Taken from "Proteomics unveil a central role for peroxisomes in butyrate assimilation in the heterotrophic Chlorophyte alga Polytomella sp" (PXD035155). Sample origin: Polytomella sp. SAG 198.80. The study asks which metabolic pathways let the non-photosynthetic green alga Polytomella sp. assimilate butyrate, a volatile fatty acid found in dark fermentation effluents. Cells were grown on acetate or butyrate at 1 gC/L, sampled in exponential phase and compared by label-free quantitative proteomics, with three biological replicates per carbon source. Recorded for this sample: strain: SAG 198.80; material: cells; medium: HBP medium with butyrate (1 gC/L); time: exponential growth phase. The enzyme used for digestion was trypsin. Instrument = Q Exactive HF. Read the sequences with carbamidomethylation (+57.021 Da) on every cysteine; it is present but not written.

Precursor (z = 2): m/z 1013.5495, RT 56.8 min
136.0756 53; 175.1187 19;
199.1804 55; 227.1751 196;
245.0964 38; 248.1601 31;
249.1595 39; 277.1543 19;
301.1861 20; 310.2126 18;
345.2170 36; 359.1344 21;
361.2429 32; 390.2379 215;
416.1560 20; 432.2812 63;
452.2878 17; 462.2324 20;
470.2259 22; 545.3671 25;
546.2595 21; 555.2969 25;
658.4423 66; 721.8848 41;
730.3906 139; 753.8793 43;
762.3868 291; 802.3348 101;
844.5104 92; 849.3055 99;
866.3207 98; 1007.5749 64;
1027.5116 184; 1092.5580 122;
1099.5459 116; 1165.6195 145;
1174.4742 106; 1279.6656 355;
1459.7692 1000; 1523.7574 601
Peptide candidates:
  LIYLPM(ox)NGTYADLLALTK (confidence 99%)
Mods: oxidation on M6 | Formula: C94H152N20O27S | Theoretical neutral mass: 2025.0857 Da | Intensity explained: 66% | Cleavages seen: 10 of 17 | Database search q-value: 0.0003 | Protein: PB1 domain-containing protein (PPAR00522_LOCUS13407, A0A7S0V5M7) | Residues the ladder does not order: P5-T9, A11-D12, T17-K18
Identified fragments:
- imm. Y, 136.0756
- a2, 199.1804
- b2, 227.1751
- internal PM(ox), 245.0964
- y2, 248.1601
- internal IY-CO, 249.1595
- internal IY, 277.1543
- internal PM(ox)N, 359.1344
- y3, 361.2429
- b3, 390.2379
- internal PM(ox)NG, 416.1560
- y4, 432.2812
- y5, 545.3671
- y6, 658.4423
- y14-CH4SO²⁺, 730.3906
- y14-NH3²⁺, 753.8793
- y14²⁺, 762.3868
- y8, 844.5104
- y9, 1007.5749
- y14-CH4SO, 1459.7692
- y14, 1523.7574